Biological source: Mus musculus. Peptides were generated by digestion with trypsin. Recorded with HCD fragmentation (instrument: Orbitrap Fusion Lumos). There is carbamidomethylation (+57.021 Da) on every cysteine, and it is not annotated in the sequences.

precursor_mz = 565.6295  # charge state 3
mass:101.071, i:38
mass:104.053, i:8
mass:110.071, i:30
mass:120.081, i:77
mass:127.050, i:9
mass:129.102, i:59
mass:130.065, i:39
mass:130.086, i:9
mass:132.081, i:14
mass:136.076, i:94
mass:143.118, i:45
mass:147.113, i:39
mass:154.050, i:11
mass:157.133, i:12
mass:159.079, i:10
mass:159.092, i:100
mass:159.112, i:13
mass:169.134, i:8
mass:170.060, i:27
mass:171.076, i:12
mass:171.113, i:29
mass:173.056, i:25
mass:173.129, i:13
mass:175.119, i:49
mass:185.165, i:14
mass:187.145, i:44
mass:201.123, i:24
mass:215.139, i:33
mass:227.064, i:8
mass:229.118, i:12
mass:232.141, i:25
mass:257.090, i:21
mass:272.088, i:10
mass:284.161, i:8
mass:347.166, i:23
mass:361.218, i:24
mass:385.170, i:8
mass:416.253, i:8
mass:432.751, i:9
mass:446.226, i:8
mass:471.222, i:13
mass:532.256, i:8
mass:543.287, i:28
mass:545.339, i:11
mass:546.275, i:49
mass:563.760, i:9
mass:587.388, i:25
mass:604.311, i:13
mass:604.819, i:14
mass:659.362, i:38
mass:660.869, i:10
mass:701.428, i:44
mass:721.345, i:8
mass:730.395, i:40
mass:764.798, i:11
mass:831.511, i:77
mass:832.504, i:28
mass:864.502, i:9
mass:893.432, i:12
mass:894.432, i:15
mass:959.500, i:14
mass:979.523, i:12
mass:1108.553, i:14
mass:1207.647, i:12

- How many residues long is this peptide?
  Number of residues: 14.

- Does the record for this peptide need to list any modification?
  No reportable modification.

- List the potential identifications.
  WSTLVEDYGVELRK
How sure: almost certain

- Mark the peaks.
  y1-H2O (129.102); y1-NH3 (130.086); immonium Y (136.076); y1 (147.113); immonium W (159.092); a3 (347.166); y7^2 (432.751); y4 (545.339); y9-NH3^2 (546.275); y10^2 (604.311); y11^2 (660.869); y6 (701.428); y7 (864.502); y8 (979.523); y9 (1108.553); y10 (1207.647)

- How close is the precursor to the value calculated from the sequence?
  Taking 565.6298 as the calculated m/z, the error equals -0.5 ppm.

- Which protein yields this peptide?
  26S proteasome non-ATPase regulatory subunit 12 (Psmd12, Q9D8W5), residues 317 to 330.

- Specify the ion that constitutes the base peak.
  m/z 159.092 corresponds to immonium W, i.e. the immonium ion of tryptophan.

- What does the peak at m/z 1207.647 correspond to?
  At m/z 1207.647: y10, corresponding to the last 10 residues (VEDYGVELRK), charge 1+.